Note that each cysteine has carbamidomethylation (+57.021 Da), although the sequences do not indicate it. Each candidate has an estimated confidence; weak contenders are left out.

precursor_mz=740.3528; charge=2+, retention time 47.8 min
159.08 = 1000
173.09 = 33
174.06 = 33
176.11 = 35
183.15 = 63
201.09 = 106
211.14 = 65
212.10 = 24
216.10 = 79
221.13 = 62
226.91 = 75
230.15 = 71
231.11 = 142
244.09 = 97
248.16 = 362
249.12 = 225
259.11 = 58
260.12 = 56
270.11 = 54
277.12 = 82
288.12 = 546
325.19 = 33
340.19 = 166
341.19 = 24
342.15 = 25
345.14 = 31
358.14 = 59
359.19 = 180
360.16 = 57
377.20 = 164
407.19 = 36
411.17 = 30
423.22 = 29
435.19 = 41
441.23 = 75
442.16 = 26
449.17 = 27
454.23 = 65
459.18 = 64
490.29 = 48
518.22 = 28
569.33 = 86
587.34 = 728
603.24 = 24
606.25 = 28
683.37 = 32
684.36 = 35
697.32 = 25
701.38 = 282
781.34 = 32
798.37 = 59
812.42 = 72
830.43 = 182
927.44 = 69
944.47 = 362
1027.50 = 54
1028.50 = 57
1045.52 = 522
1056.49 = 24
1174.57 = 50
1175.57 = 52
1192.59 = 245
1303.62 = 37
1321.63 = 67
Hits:
- SAEFTNENPLETK | 0.99
Modifications: none | Formula: C63H98N16O25 | Error: +1.4 ppm | Matched intensity: 92% | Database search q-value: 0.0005 | From protein: Sodium/potassium-transporting ATPase subunit alpha (A4LAB2) | Neutral mass: 1478.691 Da
Fragment matches: {"b2": 159.08, "internal AE-28": 173.09, "internal PL-28": 183.15, "internal AE": 201.09, "internal PL": 211.14, "internal NP": 212.10, "internal TN": 216.10, "internal FT-28": 221.13, "y2-18": 230.15, "internal FT-18": 231.11, "internal NE": 244.09, "y2": 248.16, "internal FT": 249.12, "internal EF-18": 259.11, "a3": 260.12, "b3-18": 270.11, "internal EF": 277.12, "b3": 288.12, "internal NPL": 325.19, "internal PLE": 340.19, "internal NEN": 358.14, "y3-18": 359.19, "y3": 377.20, "a4": 407.19, "b4": 435.19, "internal PLET": 441.23, "internal ENPL": 454.23, "internal TNEN": 459.18, "y4": 490.29, "b5-18": 518.22, "y5-18": 569.33, "y5": 587.34, "y6-18": 683.37, "y6-17": 684.36, "y6": 701.38, "y7-18": 812.42, "y7": 830.43, "y8-17": 927.44, "y8": 944.47, "y9-18": 1027.50, "y9-17": 1028.50, "y9": 1045.52, "y10-18": 1174.57, "y10-17": 1175.57, "y10": 1192.59, "y11-18": 1303.62, "y11": 1321.63}

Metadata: The sample was obtained from Doryteuthis pealeii. The digestion used trypsin. Spectra were recorded on Orbitrap Exploris 480 using HCD fragmentation.